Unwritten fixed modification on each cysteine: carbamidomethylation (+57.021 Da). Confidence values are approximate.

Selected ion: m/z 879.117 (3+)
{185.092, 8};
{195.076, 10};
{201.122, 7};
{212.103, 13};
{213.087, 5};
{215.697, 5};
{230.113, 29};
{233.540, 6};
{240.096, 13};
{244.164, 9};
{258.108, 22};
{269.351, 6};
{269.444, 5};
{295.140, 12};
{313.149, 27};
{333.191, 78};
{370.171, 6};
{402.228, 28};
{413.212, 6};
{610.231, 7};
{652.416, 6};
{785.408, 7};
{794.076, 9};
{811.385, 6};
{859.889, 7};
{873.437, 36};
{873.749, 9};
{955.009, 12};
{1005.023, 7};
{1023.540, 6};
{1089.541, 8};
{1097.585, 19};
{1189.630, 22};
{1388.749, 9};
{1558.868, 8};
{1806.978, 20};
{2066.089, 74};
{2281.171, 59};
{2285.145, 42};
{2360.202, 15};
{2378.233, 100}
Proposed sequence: QEPSQGTTTFAVTSILRVAAEDWK
ID confidence: good, 90%
Modified residues: none
Molecular formula: C116H183N31O39
Explained intensity: 78%
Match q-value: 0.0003
Taxon: Homo sapiens
Precursor neutral mass: 2634.329 Da
Fragment assignments:
{185.092, 8} <internal PS>;
{195.076, 10} <n/a>;
{201.122, 7} <internal VT>;
{212.103, 13} <n/a>;
{213.087, 5} <n/a>;
{215.697, 5} <n/a>;
{230.113, 29} <a2>;
{233.540, 6} <n/a>;
{240.096, 13} <b2-H2O>;
{244.164, 9} <n/a>;
{258.108, 22} <b2>;
{269.351, 6} <n/a>;
{269.444, 5} <n/a>;
{295.140, 12} <internal PSQ-H2O>;
{313.149, 27} <internal PSQ>;
{333.191, 78} <y2>;
{370.171, 6} <internal PSQG>;
{402.228, 28} <n/a>;
{413.212, 6} <n/a>;
{610.231, 7} <n/a>;
{652.416, 6} <n/a>;
{785.408, 7} <n/a>;
{794.076, 9} <n/a>;
{811.385, 6} <n/a>;
{859.889, 7} <n/a>;
{873.437, 36} <p-NH3+++>;
{873.749, 9} <n/a>;
{955.009, 12} <n/a>;
{1005.023, 7} <y18++>;
{1023.540, 6} <n/a>;
{1089.541, 8} <n/a>;
{1097.585, 19} <y20++>;
{1189.630, 22} <y22++>;
{1388.749, 9} <y12>;
{1558.868, 8} <y14>;
{1806.978, 20} <y16>;
{2066.089, 74} <y19>;
{2281.171, 59} <y21>;
{2285.145, 42} <b22-H2O>;
{2360.202, 15} <y22-H2O>;
{2378.233, 100} <y22>

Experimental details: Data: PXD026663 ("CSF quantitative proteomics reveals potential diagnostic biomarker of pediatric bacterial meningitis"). The sample was prepared from Homo sapiens. Conditions of this sample: material: cerebrospinal fluid. The protease here was trypsin. Instrument for these spectra: Q Exactive. The software merged each recognised isotope cluster into one peak at charge 1.